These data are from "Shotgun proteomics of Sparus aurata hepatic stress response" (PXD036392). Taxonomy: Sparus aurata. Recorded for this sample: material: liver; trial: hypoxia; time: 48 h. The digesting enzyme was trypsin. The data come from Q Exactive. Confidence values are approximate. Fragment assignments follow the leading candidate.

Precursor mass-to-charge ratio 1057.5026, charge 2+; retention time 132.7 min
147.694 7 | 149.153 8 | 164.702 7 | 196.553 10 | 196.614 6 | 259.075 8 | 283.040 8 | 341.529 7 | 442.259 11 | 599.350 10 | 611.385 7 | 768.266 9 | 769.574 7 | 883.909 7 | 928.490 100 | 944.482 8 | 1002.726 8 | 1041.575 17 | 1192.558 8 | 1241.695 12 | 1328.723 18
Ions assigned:
mz,ion
599.35,y(5)
928.49,y(8) +PMT
1041.58,y(9) +I
1241.70,y(11) +SL
1328.72,y(12) +S
259.08,b(2)-H2O
768.27,b(6)-H2O
Interpretation: EM(ox)YTNMSSLIPMTPVIDR
How sure: 80%
Other candidates: EMYTNM(ox)SSLIPMTPVIDR (10%)
Same sequence; the site is what is uncertain.
Species: Sparus aurata; Precursor neutral mass: 2112.991 Da